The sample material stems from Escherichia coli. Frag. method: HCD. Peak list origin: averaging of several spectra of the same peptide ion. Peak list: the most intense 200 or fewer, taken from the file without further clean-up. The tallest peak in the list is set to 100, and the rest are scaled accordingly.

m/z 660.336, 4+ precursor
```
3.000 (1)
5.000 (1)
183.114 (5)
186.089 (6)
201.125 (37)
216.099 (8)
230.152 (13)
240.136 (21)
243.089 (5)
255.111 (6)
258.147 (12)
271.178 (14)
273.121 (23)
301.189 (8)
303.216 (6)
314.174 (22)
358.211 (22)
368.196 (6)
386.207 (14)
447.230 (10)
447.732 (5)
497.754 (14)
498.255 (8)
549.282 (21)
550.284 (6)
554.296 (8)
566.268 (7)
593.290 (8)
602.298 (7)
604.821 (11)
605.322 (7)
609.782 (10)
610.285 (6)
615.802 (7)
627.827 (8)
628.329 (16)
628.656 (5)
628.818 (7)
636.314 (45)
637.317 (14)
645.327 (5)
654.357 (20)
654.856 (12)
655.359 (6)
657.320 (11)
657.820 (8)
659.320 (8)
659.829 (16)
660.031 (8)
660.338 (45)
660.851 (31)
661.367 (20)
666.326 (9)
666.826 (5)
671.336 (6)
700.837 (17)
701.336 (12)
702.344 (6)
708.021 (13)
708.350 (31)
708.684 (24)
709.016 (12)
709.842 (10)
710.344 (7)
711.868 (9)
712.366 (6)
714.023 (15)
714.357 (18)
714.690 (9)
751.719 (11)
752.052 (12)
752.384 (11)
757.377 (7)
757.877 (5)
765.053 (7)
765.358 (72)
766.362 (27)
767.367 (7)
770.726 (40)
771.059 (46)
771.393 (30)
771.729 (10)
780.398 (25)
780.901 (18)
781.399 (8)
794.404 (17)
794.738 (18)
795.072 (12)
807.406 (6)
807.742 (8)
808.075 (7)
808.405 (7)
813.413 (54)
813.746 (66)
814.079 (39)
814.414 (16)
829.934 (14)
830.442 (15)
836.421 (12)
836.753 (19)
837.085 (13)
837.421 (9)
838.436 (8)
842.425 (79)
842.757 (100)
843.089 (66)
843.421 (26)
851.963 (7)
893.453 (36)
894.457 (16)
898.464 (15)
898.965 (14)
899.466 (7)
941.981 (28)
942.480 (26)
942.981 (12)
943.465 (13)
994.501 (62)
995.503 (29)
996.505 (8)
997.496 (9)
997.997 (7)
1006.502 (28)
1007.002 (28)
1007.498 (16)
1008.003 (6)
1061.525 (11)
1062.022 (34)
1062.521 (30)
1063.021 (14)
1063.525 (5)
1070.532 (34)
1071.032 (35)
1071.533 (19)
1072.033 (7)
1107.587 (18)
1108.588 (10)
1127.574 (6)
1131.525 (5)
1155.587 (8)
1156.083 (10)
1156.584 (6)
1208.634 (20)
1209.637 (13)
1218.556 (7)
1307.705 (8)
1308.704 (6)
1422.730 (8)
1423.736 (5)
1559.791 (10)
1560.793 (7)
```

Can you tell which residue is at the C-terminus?
It is arginine (R).

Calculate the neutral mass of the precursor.
Neutral mass = 4 × (m/z − 1.00728) = 2637.315 Da.

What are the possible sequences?
ISGAGIQESHVHDVTITKESPNYR
Chance of being right: 99%

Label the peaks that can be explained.
183.114 -> b2-H2O+, 186.089 -> internal-GAG, 201.125 -> b2+, 216.099 -> internal-SGA, 230.152 -> a3+, 240.136 -> b3-H2O+, 258.147 -> b3+, 273.121 -> internal-SGAG, 358.211 -> a5+, 368.196 -> b5-H2O+, 386.207 -> b5+, 447.230 -> y7++, 447.732 -> y7++ iso1, 497.754 -> y8++, 498.255 -> y8++ iso1, 549.282 -> y4+, 550.284 -> y4+ iso1, 554.296 -> y9++, 604.821 -> y10++, 605.322 -> y10++ iso1, 636.314 -> y5+, 637.317 -> y5+ iso1, 654.357 -> y11++, 654.856 -> y11++ iso1, 655.359 -> y11++ iso2, 657.320 -> b13-H2O++, 657.820 -> b13-H2O++ iso1, 660.338 -> precursor++++, 666.326 -> b13++, 666.826 -> b13++ iso1, 671.336 -> y17+++, 711.868 -> y12++, 712.366 -> y12++ iso1, 714.023 -> y18+++, 714.357 -> y18+++ iso1, 714.690 -> y18+++ iso2, 751.719 -> y19+++, 752.052 -> y19+++ iso1, 752.384 -> y19+++ iso2, 757.377 -> b15-H2O++, 757.877 -> b15-H2O++ iso1, 765.358 -> y6+, 766.362 -> y6+ iso1, 767.367 -> y6+ iso2, 770.726 -> y20+++, 771.059 -> y20+++ iso1, 771.393 -> y20+++ iso2, 771.729 -> y20+++ iso3, 780.398 -> y13++, 780.901 -> y13++ iso1, 781.399 -> y13++ iso2, 794.404 -> y21+++, 794.738 -> y21+++ iso1, 795.072 -> y21+++ iso2, 813.413 -> y22+++, 813.746 -> y22+++ iso1, 814.079 -> y22+++ iso2, 814.414 -> y22+++ iso3, 829.934 -> y14++, 830.442 -> y14++ iso1, 842.425 -> y23+++, 842.757 -> y23+++ iso1, 843.089 -> y23+++ iso2, 843.421 -> y23+++ iso3, 893.453 -> y7+, 894.457 -> y7+ iso1, 898.464 -> y15++, 898.965 -> y15++ iso1, 899.466 -> y15++ iso2, 941.981 -> y16++, 942.480 -> y16++ iso1, 942.981 -> y16++ iso2, 994.501 -> y8+, 995.503 -> y8+ iso1, 996.505 -> y8+ iso2, 997.496 -> y17-H2O++, 997.997 -> y17-H2O++ iso1, 1006.502 -> y17++, 1007.002 -> y17++ iso1, 1007.498 -> y17++ iso2, 1008.003 -> y17++ iso3, 1062.022 -> y18-NH3++, 1062.521 -> y18-NH3++ iso1, 1063.021 -> y18-NH3++ iso2, 1063.525 -> y18-NH3++ iso3, 1070.532 -> y18++, 1071.032 -> y18++ iso1, 1071.533 -> y18++ iso2, 1072.033 -> y18++ iso3, 1107.587 -> y9+, 1108.588 -> y9+ iso1, 1155.587 -> y20++, 1156.083 -> y20++ iso1, 1156.584 -> y20++ iso2, 1208.634 -> y10+, 1209.637 -> y10+ iso1, 1307.705 -> y11+, 1308.704 -> y11+ iso1, 1422.730 -> y12+, 1423.736 -> y12+ iso1, 1559.791 -> y13+, 1560.793 -> y13+ iso1

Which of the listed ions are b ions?
b2, b3, b5 and b13.

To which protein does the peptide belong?
Inosine-5'-monophosphate dehydrogenase (guaB, P0ADG7), residues 462 to 485.

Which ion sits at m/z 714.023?
m/z 714.023 is labelled y18+++, which refers to the last 18 residues (QESHVHDVTITKESPNYR), charge 3+.

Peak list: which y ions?
y4, y5, y6, y7, y8, y9, y10, y11, y12, y13, y14, y15, y16, y17, y18, y19, y20, y21, y22 and y23.